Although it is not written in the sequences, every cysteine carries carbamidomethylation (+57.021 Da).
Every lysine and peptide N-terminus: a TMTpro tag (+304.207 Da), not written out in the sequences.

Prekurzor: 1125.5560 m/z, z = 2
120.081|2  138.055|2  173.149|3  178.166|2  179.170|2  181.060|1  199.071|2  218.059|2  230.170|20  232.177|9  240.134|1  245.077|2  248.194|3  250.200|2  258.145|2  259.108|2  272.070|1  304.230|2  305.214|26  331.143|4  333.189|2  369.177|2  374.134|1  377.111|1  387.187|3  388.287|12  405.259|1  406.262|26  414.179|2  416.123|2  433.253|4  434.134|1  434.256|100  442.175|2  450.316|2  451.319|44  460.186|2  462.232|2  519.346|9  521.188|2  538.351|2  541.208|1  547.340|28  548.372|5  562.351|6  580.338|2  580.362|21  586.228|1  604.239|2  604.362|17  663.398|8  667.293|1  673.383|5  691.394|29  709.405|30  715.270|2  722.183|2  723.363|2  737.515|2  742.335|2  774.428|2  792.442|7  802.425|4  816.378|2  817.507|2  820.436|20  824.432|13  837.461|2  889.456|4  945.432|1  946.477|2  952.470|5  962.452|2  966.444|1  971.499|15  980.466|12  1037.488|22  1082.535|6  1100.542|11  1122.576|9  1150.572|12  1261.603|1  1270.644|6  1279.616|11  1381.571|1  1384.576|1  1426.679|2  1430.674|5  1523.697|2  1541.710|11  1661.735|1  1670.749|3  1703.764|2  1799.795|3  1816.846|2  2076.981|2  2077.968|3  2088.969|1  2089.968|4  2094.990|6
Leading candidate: ELGSECGIEFDEEK
Match probability: 0.99
Next best: none
PTMs: only the fixed ones
Formula: C84[13C]14H154N18[15N]4O35S
Monoisotopic mass: 2249.1019 Da
Precursor error: -2.0 ppm
Intensity explained: 79%
Backbone bonds with an ion: 13 of 13
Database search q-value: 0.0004
Neutral mass: 2249.097 Da
Stretches of unproven order: none
Peak identities: {"451.319": "y1+", "580.362": "y2+", "709.405": "y3+", "824.432": "y4+", "971.499": "y5+", "1100.542": "y6+", "1270.644": "y8+", "1430.674": "y9+", "1703.764": "y12+", "1816.846": "y13+", "434.256": "b1+", "547.340": "b2+", "604.362": "b3+", "691.394": "b4+", "820.436": "b5+", "980.466": "b6+", "1037.488": "b7+", "1150.572": "b8+", "1279.616": "b9+", "1426.679": "b10+", "1541.710": "b11+", "1670.749": "b12+", "1799.795": "b13+", "562.351": "y2-H2O+", "1082.535": "y6-H2O+", "673.383": "b4-H2O+", "802.425": "b5-H2O+", "962.452": "b6-H2O+", "1261.603": "b9-H2O+", "1523.697": "b11-H2O+", "406.262": "a1+", "519.346": "a2+", "663.398": "a4+", "792.442": "a5+", "952.470": "a6+", "1122.576": "a8+", "218.059": "int. CG", "240.134": "int. LGS-H2O", "245.077": "int. DE", "258.145": "int. LGS", "331.143": "int. CGI", "377.111": "int. SEC", "387.187": "int. LGSE", "434.134": "int. GSEC", "460.186": "int. ECGI", "521.188": "int. EFDE", "120.081": "F immonium", "305.214": "tag ion"}

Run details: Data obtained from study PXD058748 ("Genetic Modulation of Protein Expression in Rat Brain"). The sample was sourced from Rattus norvegicus. Proteins were digested with trypsin. Measured on Orbitrap Fusion (HCD).